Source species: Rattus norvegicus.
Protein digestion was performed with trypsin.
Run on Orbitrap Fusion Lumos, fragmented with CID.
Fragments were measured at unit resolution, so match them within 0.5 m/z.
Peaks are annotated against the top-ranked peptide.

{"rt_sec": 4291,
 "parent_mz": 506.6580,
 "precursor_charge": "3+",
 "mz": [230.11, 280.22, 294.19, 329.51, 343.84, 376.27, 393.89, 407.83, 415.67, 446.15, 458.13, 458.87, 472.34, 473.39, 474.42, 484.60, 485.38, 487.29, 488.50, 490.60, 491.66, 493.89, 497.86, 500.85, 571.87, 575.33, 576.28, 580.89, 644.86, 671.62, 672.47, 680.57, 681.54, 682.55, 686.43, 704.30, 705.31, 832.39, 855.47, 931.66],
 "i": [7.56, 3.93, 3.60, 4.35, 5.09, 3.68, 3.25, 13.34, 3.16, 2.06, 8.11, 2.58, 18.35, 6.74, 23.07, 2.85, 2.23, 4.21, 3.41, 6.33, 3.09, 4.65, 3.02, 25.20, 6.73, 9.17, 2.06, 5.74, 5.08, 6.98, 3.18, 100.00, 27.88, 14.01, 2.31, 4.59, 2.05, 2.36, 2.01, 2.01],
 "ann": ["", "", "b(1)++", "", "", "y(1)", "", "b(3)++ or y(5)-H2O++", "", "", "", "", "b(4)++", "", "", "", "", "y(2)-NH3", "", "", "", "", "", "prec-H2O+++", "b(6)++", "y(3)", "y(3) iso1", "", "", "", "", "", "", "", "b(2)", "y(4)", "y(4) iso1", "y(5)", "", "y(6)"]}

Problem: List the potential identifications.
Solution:
  (+229.16)-K(+229.16)VQEAQK(+229.16): almost certain, 99%

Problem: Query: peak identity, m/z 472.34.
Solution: The peak at m/z 472.34 belongs to b(4)++, i.e. the first 4 residues (KVQE), charge 2+.

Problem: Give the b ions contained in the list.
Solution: b1, b2, b4 and b6.

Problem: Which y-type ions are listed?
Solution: y1, y3, y4, y5 and y6.